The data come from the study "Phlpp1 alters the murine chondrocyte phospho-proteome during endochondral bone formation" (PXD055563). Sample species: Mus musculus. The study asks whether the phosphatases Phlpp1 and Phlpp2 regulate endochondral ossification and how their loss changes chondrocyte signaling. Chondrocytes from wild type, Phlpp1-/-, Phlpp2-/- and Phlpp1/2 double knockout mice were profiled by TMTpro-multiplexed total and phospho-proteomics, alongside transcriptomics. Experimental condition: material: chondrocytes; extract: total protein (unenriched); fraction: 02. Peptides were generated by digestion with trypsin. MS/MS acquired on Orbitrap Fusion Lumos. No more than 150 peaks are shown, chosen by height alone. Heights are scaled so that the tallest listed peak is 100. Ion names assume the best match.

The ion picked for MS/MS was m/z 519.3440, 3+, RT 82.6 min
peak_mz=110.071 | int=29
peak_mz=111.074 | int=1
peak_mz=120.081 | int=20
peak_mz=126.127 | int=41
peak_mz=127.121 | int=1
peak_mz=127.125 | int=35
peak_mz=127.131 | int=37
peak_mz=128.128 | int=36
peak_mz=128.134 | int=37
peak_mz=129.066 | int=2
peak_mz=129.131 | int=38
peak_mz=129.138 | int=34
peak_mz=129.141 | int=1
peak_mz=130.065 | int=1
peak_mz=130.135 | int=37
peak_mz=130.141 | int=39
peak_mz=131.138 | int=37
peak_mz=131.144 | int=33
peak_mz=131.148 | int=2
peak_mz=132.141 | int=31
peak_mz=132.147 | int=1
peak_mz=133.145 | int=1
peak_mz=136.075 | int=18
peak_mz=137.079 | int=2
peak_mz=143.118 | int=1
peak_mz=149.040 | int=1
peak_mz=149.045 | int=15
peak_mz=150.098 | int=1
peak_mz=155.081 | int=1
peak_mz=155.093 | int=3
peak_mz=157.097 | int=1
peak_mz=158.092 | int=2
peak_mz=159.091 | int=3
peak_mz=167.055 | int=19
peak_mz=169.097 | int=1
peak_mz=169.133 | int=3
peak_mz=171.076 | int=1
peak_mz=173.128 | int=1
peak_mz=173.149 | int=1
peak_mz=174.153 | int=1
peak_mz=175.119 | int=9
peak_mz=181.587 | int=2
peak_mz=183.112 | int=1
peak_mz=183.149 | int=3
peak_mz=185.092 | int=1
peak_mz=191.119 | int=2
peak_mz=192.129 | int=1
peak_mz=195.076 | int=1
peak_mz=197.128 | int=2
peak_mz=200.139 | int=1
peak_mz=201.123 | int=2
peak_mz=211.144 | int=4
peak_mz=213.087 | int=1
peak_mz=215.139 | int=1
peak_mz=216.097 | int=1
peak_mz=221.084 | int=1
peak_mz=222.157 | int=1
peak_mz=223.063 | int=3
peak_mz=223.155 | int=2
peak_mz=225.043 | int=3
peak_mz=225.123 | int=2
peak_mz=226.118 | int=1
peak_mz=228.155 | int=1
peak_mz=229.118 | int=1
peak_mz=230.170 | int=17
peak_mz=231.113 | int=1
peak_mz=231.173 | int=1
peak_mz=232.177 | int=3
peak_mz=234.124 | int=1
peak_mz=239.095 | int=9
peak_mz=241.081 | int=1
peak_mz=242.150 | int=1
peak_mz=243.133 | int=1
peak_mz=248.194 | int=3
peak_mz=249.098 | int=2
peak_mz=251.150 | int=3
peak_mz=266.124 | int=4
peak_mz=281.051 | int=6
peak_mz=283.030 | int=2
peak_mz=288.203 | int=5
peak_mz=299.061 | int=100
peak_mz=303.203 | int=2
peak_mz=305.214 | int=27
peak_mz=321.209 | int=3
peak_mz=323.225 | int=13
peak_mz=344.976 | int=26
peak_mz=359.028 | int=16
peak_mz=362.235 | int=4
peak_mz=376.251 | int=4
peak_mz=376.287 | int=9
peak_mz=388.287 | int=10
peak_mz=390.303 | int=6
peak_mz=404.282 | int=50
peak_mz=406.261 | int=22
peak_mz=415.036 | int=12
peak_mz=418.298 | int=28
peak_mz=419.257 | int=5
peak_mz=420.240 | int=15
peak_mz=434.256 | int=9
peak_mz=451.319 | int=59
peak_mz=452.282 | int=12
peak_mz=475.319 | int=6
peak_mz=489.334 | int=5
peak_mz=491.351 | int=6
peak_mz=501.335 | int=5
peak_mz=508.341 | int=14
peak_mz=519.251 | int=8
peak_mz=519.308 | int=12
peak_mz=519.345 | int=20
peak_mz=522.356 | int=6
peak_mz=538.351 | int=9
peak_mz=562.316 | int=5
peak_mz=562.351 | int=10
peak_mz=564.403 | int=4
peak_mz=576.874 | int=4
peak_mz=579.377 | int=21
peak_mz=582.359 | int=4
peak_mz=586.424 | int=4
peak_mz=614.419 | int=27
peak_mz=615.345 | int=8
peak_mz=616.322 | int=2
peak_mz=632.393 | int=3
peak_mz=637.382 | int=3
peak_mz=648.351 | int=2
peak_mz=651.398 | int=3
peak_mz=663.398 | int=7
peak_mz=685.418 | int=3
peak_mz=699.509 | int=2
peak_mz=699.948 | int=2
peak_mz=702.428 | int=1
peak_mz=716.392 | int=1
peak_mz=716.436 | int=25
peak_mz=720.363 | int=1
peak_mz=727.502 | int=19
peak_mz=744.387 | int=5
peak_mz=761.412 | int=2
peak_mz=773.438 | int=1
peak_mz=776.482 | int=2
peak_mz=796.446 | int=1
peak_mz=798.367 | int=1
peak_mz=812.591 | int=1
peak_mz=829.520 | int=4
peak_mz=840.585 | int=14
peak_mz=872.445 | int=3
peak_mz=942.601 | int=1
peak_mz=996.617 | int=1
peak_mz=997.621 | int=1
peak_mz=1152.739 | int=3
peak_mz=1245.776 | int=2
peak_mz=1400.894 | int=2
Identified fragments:
imm(H) 110.071
imm(H) isotope 111.074
reporter 126.127
reporter 127.121
reporter 127.125
reporter 127.131
reporter 128.128
reporter 128.134
reporter 129.131
reporter 129.138
reporter 129.141
reporter 130.135
reporter 130.141
reporter 131.138
reporter 131.144
reporter 131.148
reporter 132.141
reporter 132.147
reporter 133.145
whole tag 305.214
a1 376.287
b1 404.282
y1 451.319
b2 501.335
p+++ 519.345
y2-NH3 562.351
y7++ 576.874
y2 579.377
a3 586.424
b3 614.419
a4 699.509
internal PLLLHQ 702.428
y3 716.436
b4 727.502
a5 812.591
y4 829.520
b5 840.585
y5 942.601
y7 1152.739
Best candidate: [TMTpro]-VPLLLHQK[TMTpro]
Est. probability: 99%
PTMs: a TMTpro tag on the N-terminus and a TMTpro tag on K8
Precursor mass error: -0.3 ppm
Cleavages seen: 7 of 7
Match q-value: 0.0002
Organism: Mus musculus
Precursor neutral mass: 1555.010 Da